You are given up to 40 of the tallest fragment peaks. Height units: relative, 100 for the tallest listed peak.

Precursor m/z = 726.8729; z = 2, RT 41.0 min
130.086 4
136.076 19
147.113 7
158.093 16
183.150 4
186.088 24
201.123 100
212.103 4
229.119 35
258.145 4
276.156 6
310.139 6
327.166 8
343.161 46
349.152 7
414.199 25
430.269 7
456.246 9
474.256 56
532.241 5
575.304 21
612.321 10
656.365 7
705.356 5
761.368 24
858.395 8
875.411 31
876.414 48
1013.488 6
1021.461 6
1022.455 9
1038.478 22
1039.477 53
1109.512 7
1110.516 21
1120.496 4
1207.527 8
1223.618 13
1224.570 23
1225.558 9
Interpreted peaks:
147.113  y1 +K
430.269  y4 +PSV
656.365  y6 +PE
1013.488  y9 +ENN
1223.618  y11 +PI
612.321  y11^2
327.166  b3 +QTP
130.086  y1-NH3
212.103  b2-H2O
310.139  b3-NH3
876.414  b8-H2O
Potential peptides: {"QTPIENNPEPSVK": 0.99}
Mods: none
Formula: C62H101N17O23
Intensity explained: 16%
Bonds covered: 6 of 12
Source protein: Ankyrin repeat and sterile alpha motif domain-containing protein 1B (Anks1b, Q8BIZ1)
Protein positions: 650-662
Protein's organism: Mus musculus
Measured neutral mass: 1451.731 Da
Residues whose order the peaks leave open: Q1-T2, E5-N7, P8-E9, P10-V12
Further peaks fit a co-eluting peptide: DINAYNGETPTEK, charge 2, m/z 726.34; its peaks: b2 229.119, y2 276.156, b3 343.161, b4 414.199, y4 474.256, y5 575.304, y7 761.368, y8 875.411, y9 1038.478, y10 1109.512

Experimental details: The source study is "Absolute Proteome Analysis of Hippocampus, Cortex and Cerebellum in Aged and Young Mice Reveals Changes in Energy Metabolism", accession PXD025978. Species: Mus musculus. The sample: strain: C57BL/10J; extract: SDS lysate, MED FASP LysC and trypsin digest. Digested with trypsin. The mass spectrometer used was Q Exactive HF, with HCD as the fragmentation method.